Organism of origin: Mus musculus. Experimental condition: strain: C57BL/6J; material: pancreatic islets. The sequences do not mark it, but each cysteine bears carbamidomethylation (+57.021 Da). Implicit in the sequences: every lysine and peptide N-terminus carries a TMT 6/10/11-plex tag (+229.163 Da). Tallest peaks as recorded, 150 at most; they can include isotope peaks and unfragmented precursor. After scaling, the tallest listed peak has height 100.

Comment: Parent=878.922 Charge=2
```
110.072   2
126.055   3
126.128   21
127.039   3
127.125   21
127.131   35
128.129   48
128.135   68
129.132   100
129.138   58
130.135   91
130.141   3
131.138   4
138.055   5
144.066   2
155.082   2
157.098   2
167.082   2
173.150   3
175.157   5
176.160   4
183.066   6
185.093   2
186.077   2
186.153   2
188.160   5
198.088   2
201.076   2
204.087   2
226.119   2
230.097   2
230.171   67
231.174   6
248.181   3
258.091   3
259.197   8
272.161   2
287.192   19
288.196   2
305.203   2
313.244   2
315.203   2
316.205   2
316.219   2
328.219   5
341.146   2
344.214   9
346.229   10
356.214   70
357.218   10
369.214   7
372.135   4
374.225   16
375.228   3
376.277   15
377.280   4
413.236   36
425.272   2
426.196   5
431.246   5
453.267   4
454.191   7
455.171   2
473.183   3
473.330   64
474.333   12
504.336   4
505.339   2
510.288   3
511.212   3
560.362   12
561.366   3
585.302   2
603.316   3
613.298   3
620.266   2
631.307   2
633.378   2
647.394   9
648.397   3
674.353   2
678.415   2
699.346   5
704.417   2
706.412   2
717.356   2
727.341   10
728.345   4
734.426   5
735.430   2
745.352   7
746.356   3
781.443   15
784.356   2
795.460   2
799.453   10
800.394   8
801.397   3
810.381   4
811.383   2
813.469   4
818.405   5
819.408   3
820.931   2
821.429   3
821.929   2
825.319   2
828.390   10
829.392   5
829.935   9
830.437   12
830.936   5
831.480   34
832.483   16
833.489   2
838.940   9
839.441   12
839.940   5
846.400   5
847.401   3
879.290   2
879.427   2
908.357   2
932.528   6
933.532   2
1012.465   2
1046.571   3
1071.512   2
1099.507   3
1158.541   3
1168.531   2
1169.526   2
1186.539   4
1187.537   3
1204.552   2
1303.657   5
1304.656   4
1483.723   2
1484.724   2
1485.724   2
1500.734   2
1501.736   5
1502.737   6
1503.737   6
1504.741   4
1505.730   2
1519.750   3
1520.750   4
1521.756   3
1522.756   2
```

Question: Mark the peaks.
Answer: 376.277 is y1 +K | 473.330 is y2 +P | 560.362 is y3 +S | 647.394 is y4 +S | 734.426 is y5 +S | 831.480 is y6 +P | 932.528 is y7 +T | 1046.571 is y8 +N | 1303.657 is y10 +PC | 287.192 is b1 +G | 454.191 is b2 +S[+79.9663] | 825.319 is b5 +PCN | 813.469 is y6-H2O | 356.214 is b2-H3PO4 | 453.267 is b3-H3PO4 | 613.298 is b4-H3PO4 | 727.341 is b5-H3PO4 | 828.390 is b6-H3PO4 | 908.357 is b6-H2O | 1099.507 is b9-H3PO4 | 1186.539 is b10-H3PO4 | 259.197 is a1 | 426.196 is a2 | 829.935 is precursor-H3PO4(2+) | 157.098 is int PS-CO | 167.082 is int PS-H2O | 185.093 is int PS | 230.097 is int PC-CO | 258.091 is int PC | 372.135 is int PCN | 473.183 is int PCNT | 230.171 is whole tag | 126.128 is reporter | 127.125 is reporter | 127.131 is reporter | 128.129 is reporter | 128.135 is reporter | 129.132 is reporter | 129.138 is reporter | 130.135 is reporter | 130.141 is reporter | 131.138 is reporter | 231.174 is whole tag M+1 | 288.196 is b1 M+1 | 357.218 is b2-H3PO4 M+1 | 377.280 is y1 M+1 | 474.333 is y2 M+1 | 561.366 is y3 M+1 | 648.397 is y4 M+1 | 728.345 is b5-H3PO4 M+1 | 735.430 is y5 M+1 | 829.392 is b6-H3PO4 M+1 | 830.437 is precursor-H3PO4(2+) M+1 | 830.936 is precursor-H3PO4(2+) M+2 | 832.483 is y6 M+1 | 833.489 is y6 M+2 | 933.532 is y7 M+1 | 1187.537 is b10-H3PO4 M+1 | 1304.656 is y10 M+1

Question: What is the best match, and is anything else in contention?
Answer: GS[+79.9663]PCNTPSSSPK
Est. probability: 0.99

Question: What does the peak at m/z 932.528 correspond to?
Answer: It is y7 at m/z 932.528: the last 7 residues (TPSSSPK), charge 1+.

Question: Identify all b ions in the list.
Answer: b1, b2 and b5.

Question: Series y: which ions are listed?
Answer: y1, y2, y3, y4, y5, y6, y7, y8 and y10.